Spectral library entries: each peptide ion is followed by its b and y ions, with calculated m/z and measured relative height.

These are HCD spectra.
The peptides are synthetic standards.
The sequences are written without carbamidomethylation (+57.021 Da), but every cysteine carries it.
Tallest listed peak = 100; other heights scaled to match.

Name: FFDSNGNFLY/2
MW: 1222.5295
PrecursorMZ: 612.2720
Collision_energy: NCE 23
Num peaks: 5
182.081 100 y1
295.165 26 y2
782.310 21 b7
929.379 49 b8
1042.463 25 b9

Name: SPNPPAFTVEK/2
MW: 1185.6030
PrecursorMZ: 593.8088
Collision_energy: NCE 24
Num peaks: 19
147.113 4 y1
185.092 26 b2
276.155 3 y2
299.135 12 b3
375.224 2 y3
444.745 35 y8^2
476.271 3 y4
501.766 24 y9^2
550.293 25 y10^2
564.278 1 b6
623.340 3 y5
694.377 3 y6
711.346 1 b7
791.430 32 y7
812.394 1 b8
888.483 100 y8
911.462 2 b9
1002.525 25 y9
1040.505 3 b10

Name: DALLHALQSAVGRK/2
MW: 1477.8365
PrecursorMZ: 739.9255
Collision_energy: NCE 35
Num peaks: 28
147.113 14 y1
187.071 33 b2
300.155 86 b3
303.214 2 y2
360.235 14 y3
413.239 12 b4
459.304 6 y4
465.280 2 y9^2
530.341 9 y5
533.809 89 y10^2
550.298 35 b5
590.352 27 y11^2
617.373 25 y6
621.336 32 b6
646.893 11 y12^2
666.873 6 b13^2
682.412 11 y13^2
734.420 10 b7
745.432 38 y7
858.516 63 y8
862.478 5 b8
929.553 100 y9
949.510 2 b9
1020.547 2 b10
1066.612 76 y10
1119.616 2 b11
1179.696 15 y11
1292.780 1 y12